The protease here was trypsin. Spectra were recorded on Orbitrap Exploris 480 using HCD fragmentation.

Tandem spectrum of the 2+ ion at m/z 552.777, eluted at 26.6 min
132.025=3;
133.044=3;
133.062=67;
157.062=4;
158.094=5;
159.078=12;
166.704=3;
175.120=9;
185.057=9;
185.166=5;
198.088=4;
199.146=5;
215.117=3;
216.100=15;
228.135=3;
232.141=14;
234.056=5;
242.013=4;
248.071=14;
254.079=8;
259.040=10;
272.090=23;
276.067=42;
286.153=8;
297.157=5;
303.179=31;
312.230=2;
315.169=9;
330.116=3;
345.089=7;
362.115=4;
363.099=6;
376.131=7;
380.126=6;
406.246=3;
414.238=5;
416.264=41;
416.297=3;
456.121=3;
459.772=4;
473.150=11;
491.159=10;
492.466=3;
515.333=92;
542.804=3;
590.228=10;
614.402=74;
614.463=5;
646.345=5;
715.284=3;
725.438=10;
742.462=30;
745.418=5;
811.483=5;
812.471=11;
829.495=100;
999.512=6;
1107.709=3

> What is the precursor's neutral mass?
Using (m/z − 1.00728) × 2, the mass is 1103.539 Da.

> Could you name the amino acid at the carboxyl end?
R = arginine.

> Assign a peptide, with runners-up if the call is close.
{"DC(+57.02)SQVVIAGR": "99%"}

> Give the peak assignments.
y1 (175.120); y2 (232.141); y3 (303.179); y4 (416.264); y5 (515.333); y6 (614.402); y7 (742.462); y8 (829.495); b2 (276.067); b3 (363.099); b4 (491.159); b5 (590.228); y1-17 (158.094); y2-17 (215.117); y3-17 (286.153); y7-17 (725.438); y8-18 (811.483); y8-17 (812.471); y8-18^2+ (406.246); b3-18 (345.089); b4-18 (473.150); a2 (248.071); internal SQ-18 (198.088); internal VV (199.146); internal SQ (216.100); internal QV (228.135); internal SQV-18 (297.157); internal VVI (312.230); internal SQV (315.169); internal C(+57.02)SQ (376.131); internal SQVV (414.238); immonium C(cam) (133.044)

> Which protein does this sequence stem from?
GATOR2 complex protein WDR24 (LOC113502209, A0A7E5WFI7), residues 23 to 32.

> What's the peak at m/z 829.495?
m/z 829.495 = y8; the last 8 residues (SQVVIAGR), charge 1+.

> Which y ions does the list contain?
y1, y2, y3, y4, y5, y6, y7 and y8.